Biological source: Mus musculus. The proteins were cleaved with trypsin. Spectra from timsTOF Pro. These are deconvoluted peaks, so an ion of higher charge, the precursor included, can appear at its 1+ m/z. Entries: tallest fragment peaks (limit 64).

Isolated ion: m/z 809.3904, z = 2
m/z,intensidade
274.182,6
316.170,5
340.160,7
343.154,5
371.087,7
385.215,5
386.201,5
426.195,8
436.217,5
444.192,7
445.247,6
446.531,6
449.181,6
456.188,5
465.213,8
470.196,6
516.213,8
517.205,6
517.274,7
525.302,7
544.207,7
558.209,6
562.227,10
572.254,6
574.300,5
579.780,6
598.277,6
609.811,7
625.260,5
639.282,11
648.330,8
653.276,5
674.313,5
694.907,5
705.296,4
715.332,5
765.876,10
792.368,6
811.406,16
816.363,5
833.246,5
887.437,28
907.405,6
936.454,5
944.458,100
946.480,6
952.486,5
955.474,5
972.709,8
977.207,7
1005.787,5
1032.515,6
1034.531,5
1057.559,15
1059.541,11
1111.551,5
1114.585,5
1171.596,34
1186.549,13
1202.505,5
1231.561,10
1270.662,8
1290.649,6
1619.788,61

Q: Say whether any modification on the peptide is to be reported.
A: Yes: carbamidomethylation on C9.

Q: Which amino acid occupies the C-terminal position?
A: Arginine [R].

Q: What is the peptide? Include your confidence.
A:
- SMEVNLGPC[+57.0215]LQDVR	99%

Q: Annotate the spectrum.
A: 274.182 y2; 517.205 int. C[+57.0215]LQD; 517.274 y4; 544.207 b5-NH3; 674.313 b6; 765.876 y13++; 887.437 y7; 944.458 y8; 1057.559 y9; 1171.596 y10; 1270.662 y11